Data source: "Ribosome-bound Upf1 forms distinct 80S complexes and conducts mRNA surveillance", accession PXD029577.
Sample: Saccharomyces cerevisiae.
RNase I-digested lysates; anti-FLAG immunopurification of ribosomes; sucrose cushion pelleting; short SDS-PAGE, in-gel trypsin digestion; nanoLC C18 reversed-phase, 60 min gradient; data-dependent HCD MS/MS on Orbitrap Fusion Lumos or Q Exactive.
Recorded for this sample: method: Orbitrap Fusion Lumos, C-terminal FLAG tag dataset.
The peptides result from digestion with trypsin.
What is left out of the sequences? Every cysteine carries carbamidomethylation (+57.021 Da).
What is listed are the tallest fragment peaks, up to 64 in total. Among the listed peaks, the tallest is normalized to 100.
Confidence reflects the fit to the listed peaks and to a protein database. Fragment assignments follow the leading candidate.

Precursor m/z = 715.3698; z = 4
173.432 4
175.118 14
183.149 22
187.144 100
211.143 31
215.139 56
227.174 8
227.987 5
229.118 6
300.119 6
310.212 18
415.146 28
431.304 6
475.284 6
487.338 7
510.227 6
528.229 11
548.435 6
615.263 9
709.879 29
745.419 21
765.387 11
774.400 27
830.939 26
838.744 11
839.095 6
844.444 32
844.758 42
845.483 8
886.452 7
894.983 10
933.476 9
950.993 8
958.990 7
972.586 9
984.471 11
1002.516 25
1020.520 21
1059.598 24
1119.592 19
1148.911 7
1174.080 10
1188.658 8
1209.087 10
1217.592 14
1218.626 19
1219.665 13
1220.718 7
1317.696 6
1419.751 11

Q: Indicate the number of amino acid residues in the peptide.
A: It contains 25 residues.

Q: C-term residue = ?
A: R (arginine).

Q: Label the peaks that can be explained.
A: y1 at 175.118 | y4 at 487.338 | y6 at 745.419 | y8 at 972.586 | y9 at 1059.598 | y10 at 1188.658 | y11 at 1317.696 | y12²⁺ at 709.879 | y13²⁺ at 774.400 | y14²⁺ at 830.939 | y15²⁺ at 894.983 | y16²⁺ at 958.990 | y17²⁺ at 1002.516 | y20²⁺ at 1174.080 | y21²⁺ at 1217.592 | b2 at 215.139 | y13-H2O²⁺ at 765.387 | y15-NH3²⁺ at 886.452 | y21-NH3²⁺ at 1209.087 | b3-H2O at 310.212 | a2 at 187.144 | int. LP-CO at 183.149 | int. LP at 211.143 | int. IL at 227.174 | int. DL at 229.118 | int. PSD at 300.119 | int. PSDD at 415.146 | int. PSDDL at 528.229 | int. PSDDLS at 615.263

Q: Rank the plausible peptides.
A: TILPSDDLSQQLETEESKVEEALKR - very strong

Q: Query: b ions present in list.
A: b2.

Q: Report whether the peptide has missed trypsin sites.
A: 2 skipped, after K18 and K24.